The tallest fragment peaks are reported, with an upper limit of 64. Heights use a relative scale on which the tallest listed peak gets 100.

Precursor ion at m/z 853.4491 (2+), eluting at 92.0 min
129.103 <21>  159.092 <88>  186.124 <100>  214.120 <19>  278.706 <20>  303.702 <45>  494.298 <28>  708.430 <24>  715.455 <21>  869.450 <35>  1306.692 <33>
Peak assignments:
494.298	y4
708.430	y6
1306.692	y11
214.120	b2
129.103	y1-H2O
186.124	a2
159.092	immonium W
Suggested sequence: NVWDNQQITIYLAK (good, 90%)
Molecular formula: C78H120N20O23
Cleavages seen: 4 of 13
Observed mass: 1704.884 Da
Residues the ladder does not order: N1-V2, D4-I8, T9-I10, Y11-K14

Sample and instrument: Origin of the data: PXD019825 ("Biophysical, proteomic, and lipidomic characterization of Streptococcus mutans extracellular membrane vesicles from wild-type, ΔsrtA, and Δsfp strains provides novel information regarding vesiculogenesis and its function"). The biological source of the sample is Streptococcus mutans serotype C. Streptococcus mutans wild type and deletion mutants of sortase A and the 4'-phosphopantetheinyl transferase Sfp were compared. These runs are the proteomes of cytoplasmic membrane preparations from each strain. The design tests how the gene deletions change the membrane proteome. Recorded for this sample: material: cytoplasmic membrane; medium: Terleckyj defined medium; genotype: sfp deletion. Digestion of the proteins employed trypsin. Instrument: Q Exactive HF.